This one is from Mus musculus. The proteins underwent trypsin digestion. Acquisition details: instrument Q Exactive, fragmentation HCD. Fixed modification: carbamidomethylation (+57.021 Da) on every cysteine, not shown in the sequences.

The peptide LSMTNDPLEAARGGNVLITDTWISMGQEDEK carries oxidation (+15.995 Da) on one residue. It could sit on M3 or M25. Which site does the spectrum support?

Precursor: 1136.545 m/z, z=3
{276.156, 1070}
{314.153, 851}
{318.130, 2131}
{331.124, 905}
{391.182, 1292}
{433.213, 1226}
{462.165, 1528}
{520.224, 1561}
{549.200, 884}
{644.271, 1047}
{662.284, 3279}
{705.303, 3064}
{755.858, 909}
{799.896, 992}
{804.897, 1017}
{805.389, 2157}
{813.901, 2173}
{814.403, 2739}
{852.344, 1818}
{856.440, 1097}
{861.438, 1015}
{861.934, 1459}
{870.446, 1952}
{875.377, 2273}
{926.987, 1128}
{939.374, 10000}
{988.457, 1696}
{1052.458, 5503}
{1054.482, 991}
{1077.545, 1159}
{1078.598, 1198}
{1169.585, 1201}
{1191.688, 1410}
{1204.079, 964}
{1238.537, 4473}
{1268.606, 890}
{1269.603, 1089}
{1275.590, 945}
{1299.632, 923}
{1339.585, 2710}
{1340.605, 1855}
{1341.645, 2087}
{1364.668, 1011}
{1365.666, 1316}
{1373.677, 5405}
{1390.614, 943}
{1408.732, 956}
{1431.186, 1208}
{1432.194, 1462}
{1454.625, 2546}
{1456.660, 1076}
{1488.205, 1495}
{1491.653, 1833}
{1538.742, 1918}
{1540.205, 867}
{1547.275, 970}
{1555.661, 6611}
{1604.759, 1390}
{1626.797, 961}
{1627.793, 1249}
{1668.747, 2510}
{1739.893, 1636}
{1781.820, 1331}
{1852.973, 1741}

The location is M25: LSMTNDPLEAARGGNVLITDTWISM[Oxidation]GQEDEK. M25, not M3, is consistent with y8 at 939.374, y9 at 1052.458 and y13 at 1555.661.

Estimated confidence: firm
Fragment annotation: 276.16 [y2], 391.18 [y3], 520.22 [y4], 705.30 [y6], 852.34 [y7], 939.37 [y8], 1052.46 [y9], 1238.54 [y10], 1339.59 [y11], 1454.63 [y12], 1555.66 [y13], 1668.75 [y14], 1781.82 [y15], 1204.08 [y22++], 1268.61 [y23++], 1373.68 [y25++], 1431.19 [y26++], 1488.21 [y27++], 1538.74 [y28++], 433.21 [b4], 662.28 [b6], 1299.63 [b12], 1626.80 [b16], 813.90 [b16++], 1739.89 [b17], 870.45 [b17++], 1852.97 [b18], 926.99 [b18++], 875.38 [y8-CH4SO], 988.46 [y9-CH4SO], 1275.59 [y11-CH4SO], 1390.61 [y12-CH4SO], 1364.67 [y25-H2O++], 314.15 [b3-H2O], 644.27 [b6-H2O], 1054.48 [b10-H2O], 755.86 [b15-NH3++], 804.90 [b16-H2O++], 805.39 [b16-NH3++], 861.44 [b17-H2O++], 861.93 [b17-NH3++], 1169.59 [b22-H2O++], 318.13 [int TDT], 331.12 [int TND], 462.17 [int MTND], 814.40 [b16++ isotope], 1627.79 [b16 isotope]